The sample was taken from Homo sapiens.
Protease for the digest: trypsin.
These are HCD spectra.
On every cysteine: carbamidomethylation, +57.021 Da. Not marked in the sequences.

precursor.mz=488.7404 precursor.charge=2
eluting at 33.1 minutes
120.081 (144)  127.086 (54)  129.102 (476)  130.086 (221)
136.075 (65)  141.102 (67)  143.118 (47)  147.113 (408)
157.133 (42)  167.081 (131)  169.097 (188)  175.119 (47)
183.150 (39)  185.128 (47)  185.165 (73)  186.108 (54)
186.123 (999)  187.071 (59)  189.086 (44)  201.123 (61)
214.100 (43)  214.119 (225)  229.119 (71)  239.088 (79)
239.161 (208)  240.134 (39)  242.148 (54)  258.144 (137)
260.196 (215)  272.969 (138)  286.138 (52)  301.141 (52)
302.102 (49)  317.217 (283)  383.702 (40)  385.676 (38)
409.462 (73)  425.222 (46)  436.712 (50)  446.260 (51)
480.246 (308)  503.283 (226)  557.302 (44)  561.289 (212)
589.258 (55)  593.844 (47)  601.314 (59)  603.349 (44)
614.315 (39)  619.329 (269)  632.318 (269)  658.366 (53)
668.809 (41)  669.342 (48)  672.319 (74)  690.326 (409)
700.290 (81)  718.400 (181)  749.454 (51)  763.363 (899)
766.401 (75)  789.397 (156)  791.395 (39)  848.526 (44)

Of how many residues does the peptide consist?
The peptide is 9 residues long.

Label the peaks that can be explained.
129.102: y1-18
130.086: y1-17
147.113: y1
186.123: a2
187.071: AD internal
214.119: b2
260.196: y2
286.138: DGI internal
317.217: y3
503.283: y5
614.315: y6-18
632.318: y6
763.363: y7

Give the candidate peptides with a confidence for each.
NVMEADGIK - 99%